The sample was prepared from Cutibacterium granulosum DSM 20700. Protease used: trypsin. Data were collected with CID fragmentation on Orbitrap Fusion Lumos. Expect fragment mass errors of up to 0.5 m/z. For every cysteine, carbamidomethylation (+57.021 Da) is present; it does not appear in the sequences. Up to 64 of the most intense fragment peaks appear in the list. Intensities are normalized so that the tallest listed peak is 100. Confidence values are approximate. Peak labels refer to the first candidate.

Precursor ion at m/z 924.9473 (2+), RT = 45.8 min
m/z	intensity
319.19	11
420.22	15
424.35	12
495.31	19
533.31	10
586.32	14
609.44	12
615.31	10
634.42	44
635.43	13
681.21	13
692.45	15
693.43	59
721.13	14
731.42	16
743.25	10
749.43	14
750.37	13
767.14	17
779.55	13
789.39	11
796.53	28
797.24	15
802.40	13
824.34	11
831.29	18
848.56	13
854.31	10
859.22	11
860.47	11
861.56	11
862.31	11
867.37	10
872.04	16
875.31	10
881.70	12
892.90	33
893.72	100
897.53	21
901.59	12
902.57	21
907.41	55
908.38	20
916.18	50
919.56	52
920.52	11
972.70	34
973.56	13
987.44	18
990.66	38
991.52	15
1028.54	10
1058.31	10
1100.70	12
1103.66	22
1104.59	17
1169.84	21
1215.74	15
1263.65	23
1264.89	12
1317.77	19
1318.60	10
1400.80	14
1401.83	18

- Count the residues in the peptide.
  17 residues in total.

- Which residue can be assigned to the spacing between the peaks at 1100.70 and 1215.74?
  Peak-to-peak difference 115.04; matches aspartate (D), residue mass 115.03.

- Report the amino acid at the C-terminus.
  Arginine, R.

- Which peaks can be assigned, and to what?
  319.19 (y3 +SGR) | 420.22 (y4 +T) | 533.31 (y5 +I) | 634.42 (y6 +T) | 749.43 (y7 +D) | 919.56 (y9 +GL) | 990.66 (y10 +A) | 1103.66 (y11 +L) | 1263.65 (y12 +C) | 1400.80 (y13 +H) | 881.70 (y16²⁺ +TLM(ox)) | 586.32 (b5) | 987.44 (b9) | 1100.70 (b10 +L) | 1215.74 (b11 +D) | 731.42 (y7-H2O) | 916.18 (p-H2O²⁺) | 635.43 (y6 iso1) | 920.52 (y9 iso1) | 991.52 (y10 iso1) | 1104.59 (y11 iso1)

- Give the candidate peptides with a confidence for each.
  STLM(ox)HCLAGLDTITSGR, 90%